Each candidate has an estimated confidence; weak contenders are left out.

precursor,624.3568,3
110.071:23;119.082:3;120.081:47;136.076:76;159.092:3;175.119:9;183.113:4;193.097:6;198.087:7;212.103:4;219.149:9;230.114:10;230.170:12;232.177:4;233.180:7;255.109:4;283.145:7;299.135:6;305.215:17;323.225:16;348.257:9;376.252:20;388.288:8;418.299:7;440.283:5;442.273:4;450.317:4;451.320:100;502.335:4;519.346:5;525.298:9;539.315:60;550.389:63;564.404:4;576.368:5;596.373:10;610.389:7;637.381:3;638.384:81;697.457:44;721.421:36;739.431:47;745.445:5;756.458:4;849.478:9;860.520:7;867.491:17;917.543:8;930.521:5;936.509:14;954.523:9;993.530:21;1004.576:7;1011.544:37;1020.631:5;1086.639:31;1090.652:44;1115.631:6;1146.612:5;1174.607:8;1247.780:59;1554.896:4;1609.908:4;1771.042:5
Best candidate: (+304.21)-AYVTQSGYFVK(+304.21)
Certainty: secure, 99%
Chemical formula: C76[13C]14H137N15[15N]4O23
Error: -0.0 ppm
Share of listed intensity explained: 68%
Backbone bonds with an ion: 10 of 10
Source protein: ADP-ribosylhydrolase ARH1 (Adprh, Q02589)
Residues: 209-219
Organism: Rattus norvegicus
Measured neutral mass: 1870.049 Da
Residues the ladder does not order: none
Labelled peaks: 451.32 -> y1 | 638.38 -> b3 | 136.08 -> immonium Y | 550.39 -> y2 | 539.32 -> b2 | 120.08 -> immonium F | 739.43 -> b4 | 697.46 -> y3 | 1011.54 -> b7 | 721.42 -> b4-H2O | 993.53 -> b7-H2O | 376.25 -> b1 | 305.22 -> intact tag | 867.49 -> b5 | 936.51 -> b6-H2O | 230.11 -> internal TQ | 849.48 -> b5-H2O | 954.52 -> b6 | 348.26 -> a1 | 917.54 -> y5 | 1174.61 -> b8 | 610.39 -> a3 | 860.52 -> y4 | 1004.58 -> y6 | 1146.61 -> a8 | 212.10 -> internal TQ-H2O

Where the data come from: The sample under study is from Rattus norvegicus. Enzyme: trypsin. The instrument used was Q Exactive HF.